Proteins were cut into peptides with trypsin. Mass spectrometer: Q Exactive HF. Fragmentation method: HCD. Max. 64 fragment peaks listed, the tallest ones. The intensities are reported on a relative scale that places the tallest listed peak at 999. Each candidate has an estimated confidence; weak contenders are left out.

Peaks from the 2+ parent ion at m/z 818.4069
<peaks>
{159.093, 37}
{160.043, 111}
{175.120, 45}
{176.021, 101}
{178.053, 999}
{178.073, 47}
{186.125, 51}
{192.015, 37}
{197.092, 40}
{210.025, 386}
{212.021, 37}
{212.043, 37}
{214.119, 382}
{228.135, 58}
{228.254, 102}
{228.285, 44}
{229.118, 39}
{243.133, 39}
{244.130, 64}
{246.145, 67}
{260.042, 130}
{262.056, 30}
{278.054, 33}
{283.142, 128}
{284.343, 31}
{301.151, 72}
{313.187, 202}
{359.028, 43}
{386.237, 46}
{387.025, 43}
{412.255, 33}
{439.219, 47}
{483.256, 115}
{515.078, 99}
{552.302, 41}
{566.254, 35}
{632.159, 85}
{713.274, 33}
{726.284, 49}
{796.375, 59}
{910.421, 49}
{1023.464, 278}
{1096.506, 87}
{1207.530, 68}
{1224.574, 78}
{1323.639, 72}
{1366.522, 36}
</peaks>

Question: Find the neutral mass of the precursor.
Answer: 1634.799 Da [(m/z − 1.00728) × 2].

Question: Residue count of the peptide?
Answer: 13 amino acid residues.

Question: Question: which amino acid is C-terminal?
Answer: Residue: lysine (K).

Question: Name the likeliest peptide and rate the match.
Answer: VNVVQWNEDLYEK
Match confidence: almost certain

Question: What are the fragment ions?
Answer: 159.093 [W immonium] | 186.125 [a2] | 197.092 [b2-NH3] | 214.119 [b2] | 313.187 [b3] | 412.255 [b4] | 439.219 [y3] | 552.302 [y4] | 796.375 [y6] | 910.421 [y7] | 1096.506 [y8] | 1207.530 [y9-NH3] | 1224.574 [y9] | 1323.639 [y10]

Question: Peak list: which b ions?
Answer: b2, b3 and b4.

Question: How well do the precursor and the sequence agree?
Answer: The mass error is +3.2 ppm, as the calculated m/z is 818.4043.

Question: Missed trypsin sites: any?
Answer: None were missed.